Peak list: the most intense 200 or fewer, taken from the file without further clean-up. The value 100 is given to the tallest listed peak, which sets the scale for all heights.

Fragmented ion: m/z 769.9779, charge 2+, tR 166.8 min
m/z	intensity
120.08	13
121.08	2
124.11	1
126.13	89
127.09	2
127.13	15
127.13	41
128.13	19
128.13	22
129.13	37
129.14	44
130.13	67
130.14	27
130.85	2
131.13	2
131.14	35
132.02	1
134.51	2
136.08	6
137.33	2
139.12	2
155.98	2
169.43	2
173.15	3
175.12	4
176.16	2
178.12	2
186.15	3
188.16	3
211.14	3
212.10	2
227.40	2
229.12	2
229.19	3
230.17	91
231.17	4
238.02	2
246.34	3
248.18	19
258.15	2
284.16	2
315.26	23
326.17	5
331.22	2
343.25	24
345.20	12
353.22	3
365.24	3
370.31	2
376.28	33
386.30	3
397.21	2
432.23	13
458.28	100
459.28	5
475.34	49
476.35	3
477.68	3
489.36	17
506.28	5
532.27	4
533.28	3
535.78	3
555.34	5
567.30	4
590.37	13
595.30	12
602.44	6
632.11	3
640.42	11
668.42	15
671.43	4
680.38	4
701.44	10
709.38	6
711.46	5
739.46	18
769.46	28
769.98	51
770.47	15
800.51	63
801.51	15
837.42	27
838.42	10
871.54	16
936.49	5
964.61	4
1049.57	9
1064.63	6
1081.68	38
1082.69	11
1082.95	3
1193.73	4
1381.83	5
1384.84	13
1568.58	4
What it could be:
  [TMT6plex]-IDPLAPLDK[TMT6plex]V (confidence 99%)
Mods: a TMT 6/10/11-plex tag on the N-terminus and a TMT 6/10/11-plex tag on K9 | Monoisotopic mass: 1537.9485 Da | Error: -4.7 ppm | Intensity explained: 69% | Backbone bonds with an ion: 7 of 9 | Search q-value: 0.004 | Precursor neutral mass: 1537.941 Da | Termini: one end was not made by the enzyme
Peak assignments: 475.34 [y2] | 590.37 [y3] | 800.51 [y5] | 871.54 [y6] | 1081.68 [y8] | 343.25 [b1] | 458.28 [b2] | 555.34 [b3] | 668.42 [b4] | 739.46 [b5] | 1064.63 [b8] | 315.26 [a1] | 640.42 [a4] | 711.46 [a5] | 211.14 [int. PL] | 229.12 [int. LD] | 326.17 [int. DPL] | 397.21 [int. DPLA] | 230.17 [whole tag] | 126.13 [reporter ion] | 127.13 [reporter ion] | 127.13 [reporter ion] | 128.13 [reporter ion] | 128.13 [reporter ion] | 129.13 [reporter ion] | 129.14 [reporter ion] | 130.13 [reporter ion] | 130.14 [reporter ion] | 131.13 [reporter ion] | 131.14 [reporter ion] | 231.17 [whole tag isotope] | 459.28 [b2 isotope] | 476.35 [y2 isotope] | 801.51 [y5 isotope] | 1082.69 [y8 isotope]

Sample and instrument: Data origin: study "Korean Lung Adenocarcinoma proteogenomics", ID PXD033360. The sample originates from Homo sapiens. Sample details: material: lung tissue; clinical group: never-smoker lung adenocarcinoma without EGFR or ALK alteration; extract: tryptic peptides, high-pH reversed-phase fraction, global proteome; fraction: 3. Proteins were subjected to digestion with trypsin. Fragmentation: HCD; instrument: Q Exactive.